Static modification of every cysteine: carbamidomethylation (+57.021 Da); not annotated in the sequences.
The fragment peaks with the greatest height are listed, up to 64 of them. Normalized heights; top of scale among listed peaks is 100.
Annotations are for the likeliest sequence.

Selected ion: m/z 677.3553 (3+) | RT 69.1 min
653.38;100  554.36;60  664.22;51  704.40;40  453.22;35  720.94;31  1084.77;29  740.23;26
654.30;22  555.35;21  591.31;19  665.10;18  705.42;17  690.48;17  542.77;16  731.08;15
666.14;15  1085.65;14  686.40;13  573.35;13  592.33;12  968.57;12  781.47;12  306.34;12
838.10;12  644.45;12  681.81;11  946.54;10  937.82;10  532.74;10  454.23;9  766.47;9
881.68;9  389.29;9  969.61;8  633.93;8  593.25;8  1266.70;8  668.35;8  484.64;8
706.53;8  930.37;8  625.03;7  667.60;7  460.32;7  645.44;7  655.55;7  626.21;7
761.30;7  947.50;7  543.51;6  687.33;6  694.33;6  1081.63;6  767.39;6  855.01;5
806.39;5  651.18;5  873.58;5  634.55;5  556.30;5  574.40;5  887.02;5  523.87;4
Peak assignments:
ion	m/z
y13^2+	664.22
b7	704.40
y10	1084.77
b6	591.31
b7 iso1	705.42
y10^2+	542.77
y10 iso1	1085.65
b7-H2O	686.40
b6-H2O	573.35
y6	644.45
b10	946.54
y3	389.29
y4	460.32
b10 iso1	947.50
b7-H2O iso1	687.33
b6-H2O iso1	574.40
Best match: TSMTAVIGGQPDEVLAAIEK (prob. 0.90)
Modifications: none; Theoretical neutral mass: 2029.0402 Da; Error: +1.9 ppm; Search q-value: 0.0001; Measured neutral mass: 2029.044 Da; Order taken from the database: T1-V6, G8-Q10, P11-V14, L15-A16, I18-K20

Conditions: The sample is from Cutibacterium granulosum DSM 20700. Protein digestion was performed with trypsin. Which instrument and fragmentation? Orbitrap Fusion Lumos and CID. Low-resolution MS/MS; allow 0.5 m/z on fragment masses.